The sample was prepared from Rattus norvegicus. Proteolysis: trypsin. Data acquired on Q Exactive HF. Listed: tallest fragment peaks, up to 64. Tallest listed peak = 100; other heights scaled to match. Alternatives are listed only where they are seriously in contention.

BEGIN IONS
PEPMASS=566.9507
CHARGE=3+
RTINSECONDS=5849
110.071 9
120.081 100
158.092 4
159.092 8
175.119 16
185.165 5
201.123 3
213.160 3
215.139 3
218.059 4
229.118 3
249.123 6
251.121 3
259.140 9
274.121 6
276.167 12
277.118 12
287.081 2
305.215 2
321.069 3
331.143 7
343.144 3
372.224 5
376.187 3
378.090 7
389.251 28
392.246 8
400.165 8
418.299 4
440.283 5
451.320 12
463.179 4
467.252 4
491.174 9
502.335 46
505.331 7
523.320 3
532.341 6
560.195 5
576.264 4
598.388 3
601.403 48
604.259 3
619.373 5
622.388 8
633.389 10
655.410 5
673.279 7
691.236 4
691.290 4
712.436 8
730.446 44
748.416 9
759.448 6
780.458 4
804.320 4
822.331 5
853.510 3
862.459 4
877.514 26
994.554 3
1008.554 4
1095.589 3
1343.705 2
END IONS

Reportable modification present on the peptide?
Yes. Reportable: carbamidomethylation on C2 and carbamidomethylation on C3.

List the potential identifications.
LC[Carbamidomethyl]C[Carbamidomethyl]GLSMFEVILTR - confident

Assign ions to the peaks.
120.081: Imm-F
601.403: y5
502.335: y4
730.446: y6
389.251: y3
877.514: y7
175.119: y1
277.118: int FE
276.167: y2
491.174: b4
259.140: y2-NH3
712.436: y6-H2O
673.279: b6-H2O
331.143: int C[Carbamidomethyl]GL
378.090: int C[Carbamidomethyl]C[Carbamidomethyl]G
249.123: int FE-CO
274.121: b2
372.224: y3-NH3
185.165: int VI-CO
822.331: b7
691.290: b6
158.092: y1-NH3
576.264: a5
804.320: b7-H2O
463.179: a4
218.059: int C[Carbamidomethyl]G
1008.554: y8
604.259: b5
201.123: int LS
321.069: int C[Carbamidomethyl]C[Carbamidomethyl]
1095.589: y9
213.160: int VI
376.187: int FEV
229.118: int EV
215.139: int LT

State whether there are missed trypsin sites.
None present.

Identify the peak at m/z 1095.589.
The ion observed at m/z 1095.589 is y9. It represents the last 9 residues (SMFEVILTR), charge 1+.

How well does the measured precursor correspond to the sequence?
The expected m/z is 566.9507, making the error 0.0 ppm.

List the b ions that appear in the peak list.
b2, b4, b5, b6 and b7.